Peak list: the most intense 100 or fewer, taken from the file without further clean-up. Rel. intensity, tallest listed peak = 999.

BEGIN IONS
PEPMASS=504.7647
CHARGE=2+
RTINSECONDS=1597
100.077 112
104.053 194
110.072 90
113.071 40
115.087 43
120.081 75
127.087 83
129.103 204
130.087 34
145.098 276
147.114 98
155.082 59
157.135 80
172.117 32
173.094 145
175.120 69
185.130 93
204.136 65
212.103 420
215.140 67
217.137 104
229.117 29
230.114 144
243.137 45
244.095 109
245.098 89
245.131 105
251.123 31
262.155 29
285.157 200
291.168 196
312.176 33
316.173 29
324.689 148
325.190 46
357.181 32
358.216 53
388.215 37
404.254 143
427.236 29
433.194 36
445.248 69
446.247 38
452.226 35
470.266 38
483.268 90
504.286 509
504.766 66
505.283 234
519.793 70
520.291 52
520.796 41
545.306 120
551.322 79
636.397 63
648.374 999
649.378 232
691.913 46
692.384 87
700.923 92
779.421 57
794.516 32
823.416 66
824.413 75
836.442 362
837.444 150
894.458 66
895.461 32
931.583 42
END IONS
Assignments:
M immonium: 104.053
F immonium: 120.081
y1-H2O: 129.103
y1-NH3: 130.087
a2: 145.098
y1: 147.114
b2-H2O: 155.082
b2: 173.094
y2: 204.136
b3-H2O: 212.103
internal PF-CO: 217.137
b3: 230.114
internal PF: 245.131
y3: 291.168
y6-NH3++: 316.173
y6++: 324.689
y6++ iso1: 325.190
internal PFI: 358.216
y4: 404.254
internal GMPF: 433.194
internal PFIS: 445.248
precursor++: 504.766
y5: 551.322
y6: 648.374
y6 iso1: 649.378
y7: 779.421
y8: 836.442
y8 iso1: 837.444
Matches:
1. ATGMPFISGK, 0.99
Error: +3.8 ppm
Explained intensity: 59%
Bonds covered: 8 of 9
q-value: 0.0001
Measured neutral mass: 1007.515 Da
Stretches of unproven order: A1-T2

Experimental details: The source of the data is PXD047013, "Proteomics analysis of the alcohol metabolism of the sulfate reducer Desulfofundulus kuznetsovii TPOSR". The sample is from Desulfofundulus sp. TPOSR. The sample: strain: TPOSR (DSM 110707); genome: GCF_011393055.1; material: cells; treatment: lactate (20 mM) as electron donor; time: mid-exponential phase. The peptides result from digestion with trypsin. Recorded with HCD fragmentation (instrument: Orbitrap Exploris 480).